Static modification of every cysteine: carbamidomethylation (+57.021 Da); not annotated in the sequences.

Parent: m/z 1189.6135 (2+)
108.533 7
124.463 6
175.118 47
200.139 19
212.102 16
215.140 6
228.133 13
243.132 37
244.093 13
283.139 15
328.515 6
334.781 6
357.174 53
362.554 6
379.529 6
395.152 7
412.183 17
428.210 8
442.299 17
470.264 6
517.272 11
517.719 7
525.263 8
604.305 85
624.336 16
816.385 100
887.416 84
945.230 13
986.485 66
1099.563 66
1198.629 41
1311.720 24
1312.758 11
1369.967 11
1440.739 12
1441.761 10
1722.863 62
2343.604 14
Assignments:
y1 +R: 175.118
y5: 517.272
y6 +S: 604.305
y8 +PD: 816.385
y9 +A: 887.416
y10 +V: 986.485
y11 +I: 1099.563
y12 +V: 1198.629
y13 +L: 1311.720
y14 +E: 1440.739
y17 +PNA: 1722.863
b2 +IE: 243.132
b3 +N: 357.174
b4 +L: 470.264
a2: 215.140
NL-CO internal: 200.139
PN internal: 212.102
NL internal: 228.133
EN internal: 244.093
PNA internal: 283.139
PNAE internal: 412.183
ENLA internal: 428.210
PNAEL internal: 525.263
PNAELV internal: 624.336
Likeliest peptide: IENLADPNAELVIVAPDSGAVDR
Certainty: 99%
Runners-up: n/a
Modifications: none | Molecular formula: C102H168N28O37 | Precursor error: -0.0 ppm | Cleavages seen: 14 of 22 | Precursor neutral mass: 2377.212 Da | Order not fixed by the main ion series: I1-E2, A5-D6, P7-A9, P16-D17, G19-D22

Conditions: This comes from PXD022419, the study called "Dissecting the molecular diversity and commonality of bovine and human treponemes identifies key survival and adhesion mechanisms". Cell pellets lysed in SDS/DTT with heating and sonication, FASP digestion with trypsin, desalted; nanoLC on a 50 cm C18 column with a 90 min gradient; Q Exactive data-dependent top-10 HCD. The enzyme used for digestion was trypsin. Measured on Q Exactive.